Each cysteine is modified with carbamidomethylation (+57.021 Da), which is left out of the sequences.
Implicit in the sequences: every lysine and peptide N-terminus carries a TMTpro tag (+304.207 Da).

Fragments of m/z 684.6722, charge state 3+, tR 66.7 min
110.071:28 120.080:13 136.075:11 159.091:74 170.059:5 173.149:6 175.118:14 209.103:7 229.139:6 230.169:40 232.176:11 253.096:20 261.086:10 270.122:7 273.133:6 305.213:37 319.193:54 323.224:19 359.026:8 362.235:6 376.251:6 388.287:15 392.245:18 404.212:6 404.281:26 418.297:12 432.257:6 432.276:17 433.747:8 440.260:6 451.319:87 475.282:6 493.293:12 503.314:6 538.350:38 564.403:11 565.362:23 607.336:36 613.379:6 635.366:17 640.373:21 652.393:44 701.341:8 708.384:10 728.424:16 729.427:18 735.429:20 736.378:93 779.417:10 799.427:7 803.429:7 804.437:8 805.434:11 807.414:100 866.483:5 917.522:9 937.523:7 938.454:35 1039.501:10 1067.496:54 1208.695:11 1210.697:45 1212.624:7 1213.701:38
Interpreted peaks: 451.319: y1+ +K | 538.350: y2+ +S | 652.393: y3+ +N | 799.427: y4+ +M[+15.9949] | 392.245: b1+ +S | 493.293: b2+ +T | 607.336: b3+ +N | 736.378: b4+ +E | 807.414: b5+ +A | 938.454: b6+ +M | 1067.496: b7+ +E | 635.366: y3-NH3+ | 735.429: y4-CH4SO+ | 475.282: b2-H2O+ | 708.384: a4+ | 779.417: a5+ | 1039.501: a7+ | 159.091: immonium W | 305.213: cleaved tag
Likeliest peptide: STNEAMEWM[+15.9949]NSK
P(correct): 99%
PTMs: oxidation on M9
Monoisotopic mass: 2050.9949 Da
Precursor mass error: -0.1 ppm
Matched intensity: 53%
Cleavages seen: 11 of 11
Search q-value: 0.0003
From protein: Heat shock 70 kDa protein 4 (Hspa4, Q61316)
Location: 738-749
Organism: Mus musculus
Neutral mass: 2050.995 Da

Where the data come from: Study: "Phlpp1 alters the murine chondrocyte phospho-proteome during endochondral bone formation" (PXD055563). The sample analysed here came from Mus musculus. Conditions of this sample: material: chondrocytes; extract: total protein (unenriched); fraction: 11. Proteins were subjected to digestion with trypsin. Acquired on Orbitrap Fusion Lumos.